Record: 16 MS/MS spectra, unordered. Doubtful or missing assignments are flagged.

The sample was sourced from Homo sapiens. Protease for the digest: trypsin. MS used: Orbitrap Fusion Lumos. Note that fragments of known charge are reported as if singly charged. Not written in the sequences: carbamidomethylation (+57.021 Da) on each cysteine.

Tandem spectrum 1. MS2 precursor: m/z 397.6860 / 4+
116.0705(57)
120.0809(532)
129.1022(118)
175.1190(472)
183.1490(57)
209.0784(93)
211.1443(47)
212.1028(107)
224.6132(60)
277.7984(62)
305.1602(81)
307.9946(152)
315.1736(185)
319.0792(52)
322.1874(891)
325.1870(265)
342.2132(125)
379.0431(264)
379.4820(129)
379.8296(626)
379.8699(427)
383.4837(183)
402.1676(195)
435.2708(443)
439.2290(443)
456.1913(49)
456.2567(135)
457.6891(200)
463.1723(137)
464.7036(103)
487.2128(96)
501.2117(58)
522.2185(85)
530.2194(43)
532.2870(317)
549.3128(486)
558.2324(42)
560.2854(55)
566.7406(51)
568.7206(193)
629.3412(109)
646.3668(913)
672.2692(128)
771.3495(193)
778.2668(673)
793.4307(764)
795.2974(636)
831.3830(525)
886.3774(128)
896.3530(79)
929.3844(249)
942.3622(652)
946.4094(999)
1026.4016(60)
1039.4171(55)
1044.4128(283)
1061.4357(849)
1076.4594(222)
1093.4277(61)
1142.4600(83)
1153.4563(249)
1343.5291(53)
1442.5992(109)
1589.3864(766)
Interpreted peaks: imm(F) = 120.0809 | y1 = 175.1190 | b2-NH3 = 211.1443 | internal PN = 212.1028 | y2-NH3 = 305.1602 | y5-NH3(2+) = 315.1736 | y2 = 322.1874 | b3-NH3 = 325.1870 | b3 = 342.2132 | y3 = 435.2708 | b4-NH3 = 439.2290 | b4 = 456.2567 | b8-NH3(2+) = 463.1723 | y7-H2O(2+) = 464.7036 | y8-H2O(2+) = 522.2185 | y4-NH3 = 532.2870 | y4 = 549.3128 | y9-NH3(2+) = 558.2324 | y9(2+) = 566.7406 | b10-NH3(2+) = 568.7206 | y5-NH3 = 629.3412 | y5 = 646.3668 | y11-NH3(2+) = 672.2692 | b7-NH3 = 778.2668 | y6 = 793.4307 | b7 = 795.2974 | y7-NH3 = 929.3844 | b8 = 942.3622 | y7 = 946.4094 | b9 = 1039.4171 | y8-NH3 = 1044.4128 | y8 = 1061.4357 | b10 = 1153.4563 | y11-NH3 = 1343.5291 | y12-NH3 = 1442.5992
Peptide call: KVNNADDFPNLFR, carrying a calcium ion in place of two protons (+37.947 Da) at an undetermined site (prob. 0.90)

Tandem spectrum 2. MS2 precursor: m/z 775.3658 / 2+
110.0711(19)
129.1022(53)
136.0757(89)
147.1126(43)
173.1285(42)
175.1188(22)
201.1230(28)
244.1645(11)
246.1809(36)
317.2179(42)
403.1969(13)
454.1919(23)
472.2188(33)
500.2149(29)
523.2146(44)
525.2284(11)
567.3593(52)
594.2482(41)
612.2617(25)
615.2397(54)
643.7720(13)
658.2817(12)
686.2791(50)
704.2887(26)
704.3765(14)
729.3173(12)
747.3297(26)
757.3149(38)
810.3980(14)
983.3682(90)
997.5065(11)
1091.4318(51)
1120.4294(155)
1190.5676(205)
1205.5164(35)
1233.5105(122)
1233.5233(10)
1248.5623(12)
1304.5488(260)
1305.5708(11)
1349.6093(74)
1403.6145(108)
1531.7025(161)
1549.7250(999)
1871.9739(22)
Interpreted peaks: imm(H) = 110.0711 | y1-H2O = 129.1022 | y1 = 147.1126 | a2 = 173.1285 | b2 = 201.1230 | y2 = 246.1809 | y3 = 317.2179 | y5 = 567.3593 | b11-H2O(2+) = 643.7720 | b8 = 983.3682 | b9 = 1120.4294 | a10 = 1205.5164 | b10 = 1233.5105 | y10 = 1248.5623 | b11 = 1304.5488 | y11 = 1349.6093 | b12 = 1403.6145 | prec = 1549.7250
Peptide call: SLTNDWEDHLAVK with a sodium ion in place of a proton (+21.982 Da); the site is not settled (prob. 0.90)

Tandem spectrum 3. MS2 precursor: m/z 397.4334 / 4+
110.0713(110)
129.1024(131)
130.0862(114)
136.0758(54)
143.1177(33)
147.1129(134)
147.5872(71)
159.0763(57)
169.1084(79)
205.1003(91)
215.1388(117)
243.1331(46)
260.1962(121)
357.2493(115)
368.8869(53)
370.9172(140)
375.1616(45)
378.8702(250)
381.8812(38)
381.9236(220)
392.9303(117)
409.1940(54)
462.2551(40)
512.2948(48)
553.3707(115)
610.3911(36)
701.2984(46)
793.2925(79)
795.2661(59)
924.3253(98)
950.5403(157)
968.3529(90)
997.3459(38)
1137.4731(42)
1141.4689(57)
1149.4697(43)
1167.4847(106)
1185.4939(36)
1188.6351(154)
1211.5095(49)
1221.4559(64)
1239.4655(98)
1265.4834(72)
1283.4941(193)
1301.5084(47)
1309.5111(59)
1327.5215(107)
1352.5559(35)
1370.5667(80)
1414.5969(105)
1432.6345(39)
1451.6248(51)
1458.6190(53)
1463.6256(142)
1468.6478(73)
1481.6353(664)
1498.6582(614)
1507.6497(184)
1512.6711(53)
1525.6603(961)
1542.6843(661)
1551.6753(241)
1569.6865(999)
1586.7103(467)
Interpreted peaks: imm(H) = 110.0713 | y1-H2O = 129.1024 | y1-NH3 = 130.0862 | imm(Y) = 136.0758 | y1 = 147.1129 | b2(2+) = 147.5872 | b3(2+) = 205.1003 | y2 = 260.1962 | prec-H2O(4+) = 392.9303 | b3 = 409.1940 | b5 = 701.2984 | b11-H2O = 1309.5111 | b11 = 1327.5215 | y12-NH3 = 1432.6345 | prec = 1586.7103
Peptide call: HRDYETATLSDIK, carrying a calcium ion in place of two protons (+37.947 Da) at an undetermined site (prob. 0.40)

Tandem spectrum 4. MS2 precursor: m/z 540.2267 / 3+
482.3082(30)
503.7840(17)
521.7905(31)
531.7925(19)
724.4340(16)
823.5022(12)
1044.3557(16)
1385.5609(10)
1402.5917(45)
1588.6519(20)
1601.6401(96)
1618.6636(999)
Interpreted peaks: b8 = 1044.3557 | y11-NH3 = 1385.5609 | y11 = 1402.5917 | prec = 1618.6636
Peptide call: SEQEFQEQLESAR, carrying a calcium ion in place of two protons (+37.947 Da) at an undetermined site (prob. 0.40)

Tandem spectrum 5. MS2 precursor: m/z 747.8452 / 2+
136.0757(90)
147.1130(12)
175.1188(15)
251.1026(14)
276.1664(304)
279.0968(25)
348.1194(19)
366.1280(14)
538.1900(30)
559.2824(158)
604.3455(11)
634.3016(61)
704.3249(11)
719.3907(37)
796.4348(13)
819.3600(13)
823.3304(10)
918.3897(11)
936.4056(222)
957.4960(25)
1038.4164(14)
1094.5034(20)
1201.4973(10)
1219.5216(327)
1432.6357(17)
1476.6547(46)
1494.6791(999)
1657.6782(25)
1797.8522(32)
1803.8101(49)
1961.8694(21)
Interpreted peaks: y1 = 175.1188 | y2 = 276.1664 | b4 = 538.1900 | y5 = 559.2824 | b8-H2O = 918.3897 | b8 = 936.4056 | y9 = 957.4960 | b11 = 1219.5216 | prec = 1494.6791
Peptide call: VWDDGIIDPADTR + a sodium ion in place of a proton (+21.982 Da) (site open) (prob. 0.40)

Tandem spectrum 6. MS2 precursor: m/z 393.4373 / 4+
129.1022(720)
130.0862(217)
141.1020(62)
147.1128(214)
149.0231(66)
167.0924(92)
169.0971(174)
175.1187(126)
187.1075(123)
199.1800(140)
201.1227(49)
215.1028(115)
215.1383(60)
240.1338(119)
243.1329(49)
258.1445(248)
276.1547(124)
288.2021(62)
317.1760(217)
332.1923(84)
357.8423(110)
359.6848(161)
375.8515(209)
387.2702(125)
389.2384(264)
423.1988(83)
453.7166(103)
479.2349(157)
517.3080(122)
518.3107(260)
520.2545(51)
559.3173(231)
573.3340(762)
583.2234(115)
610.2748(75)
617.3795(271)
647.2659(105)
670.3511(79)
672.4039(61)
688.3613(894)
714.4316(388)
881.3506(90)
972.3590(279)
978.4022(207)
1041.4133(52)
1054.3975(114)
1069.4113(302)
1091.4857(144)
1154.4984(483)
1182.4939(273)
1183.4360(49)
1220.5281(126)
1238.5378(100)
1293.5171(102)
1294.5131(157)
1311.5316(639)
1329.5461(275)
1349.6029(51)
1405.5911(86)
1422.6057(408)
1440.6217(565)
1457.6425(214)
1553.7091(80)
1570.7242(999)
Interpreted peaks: y1-H2O = 129.1022 | y1-NH3 = 130.0862 | y1 = 147.1128 | y2-H2O = 258.1445 | y2 = 276.1547 | y3 = 389.2384 | b7 = 972.3590 | a8 = 1041.4133 | b8 = 1069.4113 | a9 = 1154.4984 | b9 = 1182.4939 | y10-H2O = 1311.5316 | y10 = 1329.5461 | y11-NH3 = 1440.6217 | y11 = 1457.6425 | prec = 1570.7242
Peptide call: LKECCDKPLLEK with a calcium ion in place of two protons (+37.947 Da) (unlocalised) (prob. 0.90)

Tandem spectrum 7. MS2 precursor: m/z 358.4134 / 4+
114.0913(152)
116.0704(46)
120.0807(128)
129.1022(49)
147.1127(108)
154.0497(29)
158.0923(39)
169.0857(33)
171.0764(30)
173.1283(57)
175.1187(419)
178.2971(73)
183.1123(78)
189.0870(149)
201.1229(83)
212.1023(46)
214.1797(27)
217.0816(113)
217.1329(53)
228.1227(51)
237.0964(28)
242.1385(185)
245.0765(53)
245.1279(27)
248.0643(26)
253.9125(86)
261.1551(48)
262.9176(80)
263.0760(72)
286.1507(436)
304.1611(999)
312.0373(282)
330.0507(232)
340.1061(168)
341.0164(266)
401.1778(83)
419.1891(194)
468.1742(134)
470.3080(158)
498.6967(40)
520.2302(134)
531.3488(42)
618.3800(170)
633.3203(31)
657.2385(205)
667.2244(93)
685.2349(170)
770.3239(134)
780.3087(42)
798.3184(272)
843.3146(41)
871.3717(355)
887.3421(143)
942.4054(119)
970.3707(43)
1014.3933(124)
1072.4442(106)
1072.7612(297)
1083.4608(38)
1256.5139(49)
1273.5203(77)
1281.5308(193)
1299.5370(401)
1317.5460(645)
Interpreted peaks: y1-NH3 = 158.0923 | internal TS-H2O = 171.0764 | a2 = 173.1283 | y1 = 175.1187 | b2-H2O = 183.1123 | internal TS = 189.0870 | b2 = 201.1229 | internal SE = 217.0816 | internal DE = 245.0765 | y2-H2O = 286.1507 | y2 = 304.1611 | y3-H2O = 401.1778 | y3 = 419.1891 | y4 = 520.2302 | y5 = 633.3203 | a7 = 770.3239 | b7-H2O = 780.3087 | b7 = 798.3184 | y7 = 887.3421 | y8-H2O = 970.3707 | y9-H2O = 1083.4608 | b11 = 1256.5139 | y11-H2O = 1299.5370 | y11 = 1317.5460
Peptide call: ISELTSELTDER + a calcium ion in place of two protons (+37.947 Da) (site open) (prob. 0.90)

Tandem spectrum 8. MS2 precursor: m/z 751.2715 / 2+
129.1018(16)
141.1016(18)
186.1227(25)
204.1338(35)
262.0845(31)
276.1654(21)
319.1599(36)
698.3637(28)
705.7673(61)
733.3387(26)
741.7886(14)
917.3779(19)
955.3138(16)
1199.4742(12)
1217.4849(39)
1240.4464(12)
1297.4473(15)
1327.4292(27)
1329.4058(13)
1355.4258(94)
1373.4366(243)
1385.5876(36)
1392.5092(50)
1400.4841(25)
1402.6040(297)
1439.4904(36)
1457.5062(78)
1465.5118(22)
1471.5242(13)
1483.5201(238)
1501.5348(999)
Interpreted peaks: y1-H2O = 129.1018 | b2 = 262.0845 | y8 = 955.3138 | y11 = 1240.4464 | a12 = 1327.4292 | b12 = 1355.4258 | y12 = 1400.4841 | prec = 1501.5348
Peptide call: TCVADESHAGCEK + a calcium ion in place of two protons (+37.947 Da) (site open) (prob. 0.40)

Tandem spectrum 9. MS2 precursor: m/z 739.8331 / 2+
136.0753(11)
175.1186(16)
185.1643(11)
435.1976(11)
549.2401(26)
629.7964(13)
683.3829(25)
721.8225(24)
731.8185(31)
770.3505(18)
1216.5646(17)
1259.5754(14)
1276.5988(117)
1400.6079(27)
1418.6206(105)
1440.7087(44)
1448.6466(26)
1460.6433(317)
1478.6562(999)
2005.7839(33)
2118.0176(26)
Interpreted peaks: imm(Y) = 136.0753 | y1 = 175.1186 | y3-NH3 = 435.1976 | y4-NH3 = 549.2401 | y10-H2O(2+) = 629.7964 | y6 = 770.3505 | y10-NH3 = 1259.5754 | y10 = 1276.5988 | prec = 1478.6562
Peptide call: SDLLLEGFNNYR and a calcium ion in place of two protons (+37.947 Da), position not fixed by the fragments (prob. 0.40)

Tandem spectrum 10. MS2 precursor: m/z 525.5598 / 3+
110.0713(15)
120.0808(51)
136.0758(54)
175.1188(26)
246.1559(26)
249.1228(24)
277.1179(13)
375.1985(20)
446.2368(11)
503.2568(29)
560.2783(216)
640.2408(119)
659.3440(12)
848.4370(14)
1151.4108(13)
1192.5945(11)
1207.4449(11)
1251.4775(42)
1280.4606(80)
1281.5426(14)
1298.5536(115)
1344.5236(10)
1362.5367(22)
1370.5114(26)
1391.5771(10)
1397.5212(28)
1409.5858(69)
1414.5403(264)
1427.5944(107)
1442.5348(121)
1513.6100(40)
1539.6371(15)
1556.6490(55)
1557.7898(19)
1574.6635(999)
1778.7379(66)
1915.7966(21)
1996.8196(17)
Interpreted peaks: imm(F) = 120.0808 | y1 = 175.1188 | a2 = 249.1228 | b2 = 277.1179 | y10-NH3 = 1281.5426 | y10 = 1298.5536 | y11-H2O = 1409.5858 | y11 = 1427.5944 | prec = 1574.6635
Peptide call: FEEEIKAEQEER with a calcium ion in place of two protons (+37.947 Da); the site is not settled (prob. 0.30)

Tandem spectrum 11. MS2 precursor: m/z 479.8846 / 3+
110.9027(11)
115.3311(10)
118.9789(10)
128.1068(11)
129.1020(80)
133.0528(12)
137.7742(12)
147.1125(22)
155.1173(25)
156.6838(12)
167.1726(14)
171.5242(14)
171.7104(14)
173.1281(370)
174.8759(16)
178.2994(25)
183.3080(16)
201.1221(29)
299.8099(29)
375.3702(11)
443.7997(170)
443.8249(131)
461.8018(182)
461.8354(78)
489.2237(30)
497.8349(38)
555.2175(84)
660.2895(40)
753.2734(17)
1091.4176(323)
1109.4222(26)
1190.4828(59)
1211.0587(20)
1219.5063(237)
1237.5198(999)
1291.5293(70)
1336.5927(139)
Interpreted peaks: no assignments
Peptide call: no peptide assigned

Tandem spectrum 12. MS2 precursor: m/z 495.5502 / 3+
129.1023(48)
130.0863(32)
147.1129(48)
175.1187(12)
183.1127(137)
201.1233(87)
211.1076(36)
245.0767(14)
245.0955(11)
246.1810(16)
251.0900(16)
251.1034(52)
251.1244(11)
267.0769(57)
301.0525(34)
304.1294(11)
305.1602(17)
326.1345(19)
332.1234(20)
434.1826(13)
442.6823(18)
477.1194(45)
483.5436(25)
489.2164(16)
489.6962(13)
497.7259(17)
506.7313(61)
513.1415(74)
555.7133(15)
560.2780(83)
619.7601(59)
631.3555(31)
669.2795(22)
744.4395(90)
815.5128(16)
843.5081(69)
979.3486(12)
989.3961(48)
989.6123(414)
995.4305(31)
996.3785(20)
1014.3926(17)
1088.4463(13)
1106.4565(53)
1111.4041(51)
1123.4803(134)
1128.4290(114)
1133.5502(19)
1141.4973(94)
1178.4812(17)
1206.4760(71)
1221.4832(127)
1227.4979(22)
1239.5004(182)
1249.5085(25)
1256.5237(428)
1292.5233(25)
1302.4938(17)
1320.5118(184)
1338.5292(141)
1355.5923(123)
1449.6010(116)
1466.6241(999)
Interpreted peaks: no assignments
Peptide call: none found

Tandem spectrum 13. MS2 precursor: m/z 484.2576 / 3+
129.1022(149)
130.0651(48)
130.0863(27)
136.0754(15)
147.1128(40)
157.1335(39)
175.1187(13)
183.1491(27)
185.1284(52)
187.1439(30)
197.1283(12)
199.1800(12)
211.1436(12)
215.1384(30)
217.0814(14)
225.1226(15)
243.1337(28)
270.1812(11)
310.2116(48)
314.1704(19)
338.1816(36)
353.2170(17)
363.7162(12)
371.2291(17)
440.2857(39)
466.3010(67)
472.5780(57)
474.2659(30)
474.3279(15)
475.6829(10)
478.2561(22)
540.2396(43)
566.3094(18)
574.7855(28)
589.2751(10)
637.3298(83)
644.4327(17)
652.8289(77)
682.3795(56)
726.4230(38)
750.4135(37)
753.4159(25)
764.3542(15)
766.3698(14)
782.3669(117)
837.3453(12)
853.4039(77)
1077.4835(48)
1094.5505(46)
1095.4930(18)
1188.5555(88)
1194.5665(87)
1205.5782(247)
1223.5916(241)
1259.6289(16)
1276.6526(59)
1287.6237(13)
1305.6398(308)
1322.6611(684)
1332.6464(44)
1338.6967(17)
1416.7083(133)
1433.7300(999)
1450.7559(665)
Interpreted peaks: y1-H2O = 129.1022 | y1-NH3 = 130.0863 | y1 = 147.1128 | b2-NH3 = 211.1436 | prec-H2O(3+) = 478.2561 | b11(2+) = 652.8289 | y6-H2O = 764.3542 | y6 = 782.3669 | y9 = 1094.5505 | b10-NH3 = 1188.5555 | b10 = 1205.5782 | y10 = 1223.5916 | b11-NH3 = 1287.6237 | y11-NH3 = 1305.6398 | y11 = 1322.6611 | prec = 1450.7559
Peptide call: KVEAQLQELQVK plus a calcium ion in place of two protons (+37.947 Da), site not determined (prob. 0.90)

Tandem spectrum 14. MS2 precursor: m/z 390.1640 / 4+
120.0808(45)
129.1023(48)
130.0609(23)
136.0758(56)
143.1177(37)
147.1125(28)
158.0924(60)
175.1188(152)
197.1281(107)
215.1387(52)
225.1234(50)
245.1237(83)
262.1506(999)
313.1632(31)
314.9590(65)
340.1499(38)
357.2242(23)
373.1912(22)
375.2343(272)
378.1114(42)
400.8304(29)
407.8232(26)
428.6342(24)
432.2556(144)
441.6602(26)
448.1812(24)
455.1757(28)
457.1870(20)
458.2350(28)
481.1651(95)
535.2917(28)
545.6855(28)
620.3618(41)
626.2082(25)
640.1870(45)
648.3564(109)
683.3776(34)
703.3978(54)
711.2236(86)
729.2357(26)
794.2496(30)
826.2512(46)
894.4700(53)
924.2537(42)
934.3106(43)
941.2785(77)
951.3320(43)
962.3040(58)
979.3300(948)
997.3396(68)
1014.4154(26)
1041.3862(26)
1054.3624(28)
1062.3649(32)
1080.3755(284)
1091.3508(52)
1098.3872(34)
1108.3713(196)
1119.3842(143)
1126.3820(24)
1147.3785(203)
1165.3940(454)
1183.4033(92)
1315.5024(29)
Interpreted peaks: y1-NH3 = 158.0924 | y1 = 175.1188 | a2 = 215.1387 | b2-H2O = 225.1234 | y2-NH3 = 245.1237 | y2 = 262.1506 | b3-H2O = 340.1499 | y3-H2O = 357.2242 | y3 = 375.2343 | y4 = 432.2556 | y8-H2O(2+) = 448.1812 | b4-H2O = 455.1757 | y8(2+) = 457.1870 | b7-H2O = 794.2496 | b9-H2O = 979.3300 | b9 = 997.3396 | y9 = 1014.4154 | a10 = 1098.3872 | b10-H2O = 1108.3713 | b10 = 1126.3820 | b11-H2O = 1165.3940 | b11 = 1183.4033 | y12 = 1315.5024
Peptide call: ELDDATEANEGLSR + a calcium ion in place of two protons (+37.947 Da) (site open) (prob. 0.90)

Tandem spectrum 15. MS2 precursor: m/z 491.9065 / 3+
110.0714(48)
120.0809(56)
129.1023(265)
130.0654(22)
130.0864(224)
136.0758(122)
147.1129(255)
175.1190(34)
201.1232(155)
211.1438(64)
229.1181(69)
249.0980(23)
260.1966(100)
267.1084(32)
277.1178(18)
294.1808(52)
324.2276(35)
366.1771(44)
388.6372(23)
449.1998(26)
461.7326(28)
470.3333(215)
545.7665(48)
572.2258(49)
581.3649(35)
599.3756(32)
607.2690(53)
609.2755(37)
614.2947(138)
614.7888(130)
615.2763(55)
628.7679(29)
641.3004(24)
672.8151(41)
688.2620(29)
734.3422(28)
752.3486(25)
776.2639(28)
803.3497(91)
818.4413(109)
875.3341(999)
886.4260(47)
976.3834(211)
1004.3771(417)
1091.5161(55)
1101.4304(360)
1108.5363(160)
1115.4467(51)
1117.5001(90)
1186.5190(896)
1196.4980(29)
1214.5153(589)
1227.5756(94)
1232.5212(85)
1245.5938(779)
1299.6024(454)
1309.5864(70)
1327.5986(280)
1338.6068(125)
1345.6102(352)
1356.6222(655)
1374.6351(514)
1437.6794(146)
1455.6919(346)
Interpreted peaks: imm(H) = 110.0714 | y1-H2O = 129.1023 | y1-NH3 = 130.0864 | y1 = 147.1129 | a2 = 201.1232 | internal PL = 211.1438 | b2 = 229.1181 | internal EH-H2O = 249.0980 | y2 = 260.1966 | internal EH = 267.1084 | internal PLL = 324.2276 | b3 = 366.1771 | y8(2+) = 461.7326 | y4 = 470.3333 | y9-H2O(2+) = 545.7665 | y5-H2O = 581.3649 | y5 = 599.3756 | b5 = 609.2755 | y10-H2O(2+) = 614.2947 | y10-NH3(2+) = 614.7888 | y6-H2O = 734.3422 | y6 = 752.3486 | b7 = 875.3341 | a8 = 976.3834 | b8 = 1004.3771 | y9-NH3 = 1091.5161 | b9 = 1101.4304 | y9 = 1108.5363 | a10 = 1186.5190 | b10-H2O = 1196.4980 | b10 = 1214.5153 | y10-H2O = 1227.5756 | y10 = 1245.5938 | a11 = 1299.6024 | b11-H2O = 1309.5864 | b11 = 1327.5986 | y11-H2O = 1356.6222 | y11 = 1374.6351
Peptide call: VEHWGLDEPLLK + a calcium ion in place of two protons (+37.947 Da) (site open) (prob. 0.90)

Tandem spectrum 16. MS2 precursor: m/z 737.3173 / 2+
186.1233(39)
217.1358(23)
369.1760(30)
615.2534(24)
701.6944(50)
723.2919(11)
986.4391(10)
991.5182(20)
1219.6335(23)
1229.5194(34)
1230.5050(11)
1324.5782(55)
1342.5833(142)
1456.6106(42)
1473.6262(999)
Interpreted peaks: a2 = 217.1358 | y10 = 1229.5194 | b11 = 1324.5782 | y11 = 1342.5833 | prec = 1473.6262
Peptide call: MLDQTLLDLNEM + a calcium ion in place of two protons (+37.947 Da) (site open) (prob. 0.40)